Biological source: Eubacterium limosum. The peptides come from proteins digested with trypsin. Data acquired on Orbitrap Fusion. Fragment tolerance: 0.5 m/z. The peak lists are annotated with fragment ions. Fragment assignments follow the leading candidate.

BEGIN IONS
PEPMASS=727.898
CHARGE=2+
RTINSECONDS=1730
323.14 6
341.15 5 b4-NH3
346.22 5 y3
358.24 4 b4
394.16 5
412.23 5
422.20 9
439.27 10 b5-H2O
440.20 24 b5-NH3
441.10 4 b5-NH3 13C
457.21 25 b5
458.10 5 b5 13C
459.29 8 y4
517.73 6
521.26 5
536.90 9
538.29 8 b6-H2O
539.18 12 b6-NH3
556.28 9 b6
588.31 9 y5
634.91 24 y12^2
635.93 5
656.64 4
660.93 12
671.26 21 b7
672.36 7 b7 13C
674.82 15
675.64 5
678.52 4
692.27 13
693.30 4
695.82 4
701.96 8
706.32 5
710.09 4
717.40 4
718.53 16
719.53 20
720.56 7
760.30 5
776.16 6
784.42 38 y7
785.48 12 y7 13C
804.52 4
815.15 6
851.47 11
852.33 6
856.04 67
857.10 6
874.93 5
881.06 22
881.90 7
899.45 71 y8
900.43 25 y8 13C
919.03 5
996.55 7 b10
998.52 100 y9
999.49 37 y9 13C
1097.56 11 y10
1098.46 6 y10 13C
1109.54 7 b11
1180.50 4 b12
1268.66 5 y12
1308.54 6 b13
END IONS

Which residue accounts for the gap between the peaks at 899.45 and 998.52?
A residue mass of 99.07, that of valine (V), matches the observed gap of 99.07.

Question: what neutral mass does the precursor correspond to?
First m/z − 1.00728, then × 2: 1453.781 Da.

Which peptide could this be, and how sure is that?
{"SVGNVVDPVELAQK": 0.99}

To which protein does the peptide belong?
Methionine--tRNA ligase (metG, A0AAC9QRZ1), residues 303 to 316.

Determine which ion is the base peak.
That peak, m/z 998.52, is y9: the last 9 residues (VDPVELAQK), charge 1+.

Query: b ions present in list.
b4, b5, b6, b7, b10, b11, b12 and b13.